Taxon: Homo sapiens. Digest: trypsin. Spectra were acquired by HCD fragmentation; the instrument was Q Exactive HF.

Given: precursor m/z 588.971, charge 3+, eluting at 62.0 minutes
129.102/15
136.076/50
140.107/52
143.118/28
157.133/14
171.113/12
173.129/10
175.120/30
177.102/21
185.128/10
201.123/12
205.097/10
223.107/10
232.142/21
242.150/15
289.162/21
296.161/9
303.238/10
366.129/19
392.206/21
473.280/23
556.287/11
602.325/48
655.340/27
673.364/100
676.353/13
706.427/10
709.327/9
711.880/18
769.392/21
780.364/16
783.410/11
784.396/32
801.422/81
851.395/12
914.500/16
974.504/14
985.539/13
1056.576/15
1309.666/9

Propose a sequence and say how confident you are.
YSDMIVAAIQAEK(prop)NR [90%]

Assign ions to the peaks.
175.12	y1
289.16	y2
473.28	y3
602.33	y4
673.36	y5
801.42	y6
914.50	y7
985.54	y8
1056.58	y9
366.13	b3
709.33	b6
780.36	b7
851.40	b8
655.34	y5-H2O
783.41	y6-H2O
784.40	y6-NH3
392.21	y6-H2O^2
223.11	a2
143.12	VA-CO internal
157.13	AI-CO internal
171.11	VA internal
185.13	AI internal
242.15	IQ internal
136.08	imm. Y

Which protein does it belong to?
Histone H1.0 (H1-0, P07305), residues 28 to 42.